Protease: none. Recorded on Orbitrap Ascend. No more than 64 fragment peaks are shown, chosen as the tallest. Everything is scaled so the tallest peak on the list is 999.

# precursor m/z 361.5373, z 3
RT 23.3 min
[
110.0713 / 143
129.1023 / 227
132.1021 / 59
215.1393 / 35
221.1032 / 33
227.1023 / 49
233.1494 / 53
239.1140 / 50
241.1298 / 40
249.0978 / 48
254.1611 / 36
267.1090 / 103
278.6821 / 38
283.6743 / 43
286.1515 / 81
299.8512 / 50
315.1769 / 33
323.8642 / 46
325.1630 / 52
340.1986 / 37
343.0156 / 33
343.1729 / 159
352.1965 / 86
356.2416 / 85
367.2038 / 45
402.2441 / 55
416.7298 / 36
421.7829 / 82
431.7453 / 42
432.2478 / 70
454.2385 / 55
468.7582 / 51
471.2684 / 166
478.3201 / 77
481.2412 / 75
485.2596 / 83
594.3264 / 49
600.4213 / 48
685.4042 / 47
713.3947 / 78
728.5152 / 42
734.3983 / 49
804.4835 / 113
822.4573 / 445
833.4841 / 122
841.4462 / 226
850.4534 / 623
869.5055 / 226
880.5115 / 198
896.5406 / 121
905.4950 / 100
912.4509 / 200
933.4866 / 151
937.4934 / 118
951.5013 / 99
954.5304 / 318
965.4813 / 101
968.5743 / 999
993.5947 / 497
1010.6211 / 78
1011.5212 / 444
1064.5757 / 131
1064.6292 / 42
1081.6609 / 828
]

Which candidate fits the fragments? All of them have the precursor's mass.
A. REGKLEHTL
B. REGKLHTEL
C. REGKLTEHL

Chosen: A (REGKLEHTL). Number of matched b and y ions: 8 for A, 6 for B and 6 for C.

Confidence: 0.99
Assignments:
  110.07 Imm-H
  132.10 y1
  215.14 y2-H2O
  233.15 y2
  283.67 b5-H2O^2+
  286.15 b2
  315.18 a3
  325.16 b3-H2O
  343.17 b3
  352.20 y3-H2O
  416.73 b7-H2O^2+
  454.24 b4-NH3
  471.27 b4
  481.24 y4-H2O
  594.33 y5-H2O
  685.40 a6
  713.39 b6
  822.46 a7
  850.45 b7
  933.49 b8-H2O
  951.50 b8